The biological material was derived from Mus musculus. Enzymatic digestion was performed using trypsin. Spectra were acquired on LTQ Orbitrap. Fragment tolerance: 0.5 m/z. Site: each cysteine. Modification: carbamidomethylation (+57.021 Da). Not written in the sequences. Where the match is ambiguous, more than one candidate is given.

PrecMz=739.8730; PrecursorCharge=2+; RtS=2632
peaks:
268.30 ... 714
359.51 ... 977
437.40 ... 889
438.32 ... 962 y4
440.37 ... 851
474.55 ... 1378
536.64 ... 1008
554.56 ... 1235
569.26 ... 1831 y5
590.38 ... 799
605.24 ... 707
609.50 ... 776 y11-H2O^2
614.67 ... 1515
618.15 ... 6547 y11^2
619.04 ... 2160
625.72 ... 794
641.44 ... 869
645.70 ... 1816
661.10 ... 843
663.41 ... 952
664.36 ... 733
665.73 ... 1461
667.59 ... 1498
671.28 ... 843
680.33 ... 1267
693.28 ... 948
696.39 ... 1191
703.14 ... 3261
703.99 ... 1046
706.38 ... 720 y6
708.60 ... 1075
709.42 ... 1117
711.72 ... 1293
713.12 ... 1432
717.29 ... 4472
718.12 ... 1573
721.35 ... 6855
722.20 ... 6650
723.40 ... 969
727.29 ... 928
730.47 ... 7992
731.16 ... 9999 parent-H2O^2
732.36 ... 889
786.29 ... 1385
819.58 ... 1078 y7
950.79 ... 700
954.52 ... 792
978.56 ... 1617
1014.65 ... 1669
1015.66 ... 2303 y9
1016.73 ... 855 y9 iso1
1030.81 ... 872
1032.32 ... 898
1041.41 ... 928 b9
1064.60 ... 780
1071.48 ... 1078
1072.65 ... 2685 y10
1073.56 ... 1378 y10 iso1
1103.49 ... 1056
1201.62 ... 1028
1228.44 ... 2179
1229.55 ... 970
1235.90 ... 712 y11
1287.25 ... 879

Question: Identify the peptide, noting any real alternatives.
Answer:
1. NEYGPVLHMPTSK[Label:13C(6)] (0.99)

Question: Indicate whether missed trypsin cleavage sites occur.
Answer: There are none.

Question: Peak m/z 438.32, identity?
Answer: What appears at m/z 438.32 is y4, namely the last 4 residues (PTSK), charge 1+.

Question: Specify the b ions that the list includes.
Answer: b9.